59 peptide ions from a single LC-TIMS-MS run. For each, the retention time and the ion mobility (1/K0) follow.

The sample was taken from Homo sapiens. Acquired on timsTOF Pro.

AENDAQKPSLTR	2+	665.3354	18.2	0.947
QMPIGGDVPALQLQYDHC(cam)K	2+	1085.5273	64.0	1.236
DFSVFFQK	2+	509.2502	71.8	0.842
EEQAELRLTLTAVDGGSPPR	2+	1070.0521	70.0	1.230
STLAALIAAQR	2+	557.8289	57.4	0.942
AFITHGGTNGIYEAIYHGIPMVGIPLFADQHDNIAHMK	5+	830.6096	92.9	1.047
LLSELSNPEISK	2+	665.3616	51.4	0.975
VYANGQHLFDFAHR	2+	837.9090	47.8	1.141
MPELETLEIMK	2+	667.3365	73.5	0.970
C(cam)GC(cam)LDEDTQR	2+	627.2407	20.4	0.916
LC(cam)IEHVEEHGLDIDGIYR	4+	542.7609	62.4	0.878
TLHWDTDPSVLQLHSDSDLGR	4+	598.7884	63.9	0.901
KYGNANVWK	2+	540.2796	21.6	0.872
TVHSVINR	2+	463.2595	13.2	0.827
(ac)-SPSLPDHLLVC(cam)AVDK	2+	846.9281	51.5	1.190
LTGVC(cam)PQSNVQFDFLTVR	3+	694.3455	81.3	0.922
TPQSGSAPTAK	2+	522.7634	7.2	0.817
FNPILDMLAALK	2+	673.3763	108.2	0.999
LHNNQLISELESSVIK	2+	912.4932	72.2	1.154
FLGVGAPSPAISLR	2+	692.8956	71.2	1.010
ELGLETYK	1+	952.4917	39.3	1.096
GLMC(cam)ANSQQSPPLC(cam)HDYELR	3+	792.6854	51.6	0.930
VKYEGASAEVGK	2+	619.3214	20.9	0.923
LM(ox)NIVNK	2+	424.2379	30.2	0.779
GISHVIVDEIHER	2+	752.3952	40.7	1.060
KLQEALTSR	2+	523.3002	20.1	0.864
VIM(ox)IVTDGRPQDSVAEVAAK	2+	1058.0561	54.2	1.274
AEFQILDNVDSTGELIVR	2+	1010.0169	86.5	1.176
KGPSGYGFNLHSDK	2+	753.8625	28.3	1.036
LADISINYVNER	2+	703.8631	56.4	1.002
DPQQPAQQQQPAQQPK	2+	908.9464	21.4	1.074
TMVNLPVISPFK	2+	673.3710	81.7	0.967
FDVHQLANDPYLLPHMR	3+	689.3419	72.2	0.955
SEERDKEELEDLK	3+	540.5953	27.0	0.827
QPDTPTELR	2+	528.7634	28.3	0.862
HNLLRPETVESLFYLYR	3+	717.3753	81.3	0.922
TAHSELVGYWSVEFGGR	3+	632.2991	68.0	0.865
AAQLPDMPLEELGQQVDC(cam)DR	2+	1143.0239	80.6	1.276
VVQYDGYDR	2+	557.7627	28.9	0.887
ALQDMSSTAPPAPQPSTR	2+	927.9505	41.8	1.127
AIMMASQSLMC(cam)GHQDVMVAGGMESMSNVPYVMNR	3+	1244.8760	84.7	1.147
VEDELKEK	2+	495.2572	12.7	0.843
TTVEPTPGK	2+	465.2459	17.3	0.782
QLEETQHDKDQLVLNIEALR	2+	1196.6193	62.5	1.351
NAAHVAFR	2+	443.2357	16.3	0.815
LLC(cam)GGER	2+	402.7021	17.1	0.761
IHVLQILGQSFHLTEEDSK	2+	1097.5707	75.7	1.309
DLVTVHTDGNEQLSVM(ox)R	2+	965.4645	52.1	1.132
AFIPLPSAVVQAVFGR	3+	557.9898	107.8	0.900
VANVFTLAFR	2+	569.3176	76.1	0.870
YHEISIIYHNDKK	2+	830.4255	27.9	1.139
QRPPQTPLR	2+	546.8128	19.4	0.870
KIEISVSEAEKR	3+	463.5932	29.2	0.807
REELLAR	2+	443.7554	18.2	0.803
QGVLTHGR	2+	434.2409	1.5	0.798
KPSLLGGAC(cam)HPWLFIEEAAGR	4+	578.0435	76.6	0.884
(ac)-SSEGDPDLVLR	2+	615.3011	47.8	0.913
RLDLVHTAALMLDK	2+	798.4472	68.9	1.092
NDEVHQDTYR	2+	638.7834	15.0	0.922